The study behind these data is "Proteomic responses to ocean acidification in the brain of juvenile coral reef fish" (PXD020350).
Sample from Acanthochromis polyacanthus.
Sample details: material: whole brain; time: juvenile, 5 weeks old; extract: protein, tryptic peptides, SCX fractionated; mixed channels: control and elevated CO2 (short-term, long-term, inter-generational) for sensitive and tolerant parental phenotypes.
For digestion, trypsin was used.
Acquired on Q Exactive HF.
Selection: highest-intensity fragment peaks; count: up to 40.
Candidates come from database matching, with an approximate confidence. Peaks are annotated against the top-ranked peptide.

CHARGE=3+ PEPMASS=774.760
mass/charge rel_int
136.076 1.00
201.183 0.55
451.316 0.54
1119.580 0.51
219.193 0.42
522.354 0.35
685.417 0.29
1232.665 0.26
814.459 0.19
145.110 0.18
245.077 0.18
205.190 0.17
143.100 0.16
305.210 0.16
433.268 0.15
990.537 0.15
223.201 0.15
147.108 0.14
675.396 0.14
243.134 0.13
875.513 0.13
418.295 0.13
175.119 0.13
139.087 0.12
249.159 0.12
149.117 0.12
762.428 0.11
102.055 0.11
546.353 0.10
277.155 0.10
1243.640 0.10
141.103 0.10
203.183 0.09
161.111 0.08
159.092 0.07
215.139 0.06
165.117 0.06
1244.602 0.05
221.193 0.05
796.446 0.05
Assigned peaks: 102.055 is imm E, 136.076 is imm Y, 215.139 is internal LE-CO, 243.134 is internal LE, 245.077 is internal DE, 249.159 is internal LY-CO, 277.155 is internal LY, 305.210 is intact tag, 433.268 is b1, 451.316 is y1, 522.354 is y2, 546.353 is b2, 675.396 is b3, 685.417 is y3, 762.428 is b4, 796.446 is y4-H2O, 814.459 is y4, 875.513 is b5, 990.537 is b6, 1119.580 is b7, 1232.665 is b8
Suggested sequence: (+304.21)-QLESIDELYLEYAK(+304.21)
Est. probability: 99%
Modified residues: an iTRAQ 8-plex tag on the N-terminus and an iTRAQ 8-plex tag on K14 | Share of listed intensity explained: 63% | Cleavages seen: 12 of 13 | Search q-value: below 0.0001 | Neutral mass: 2321.258 Da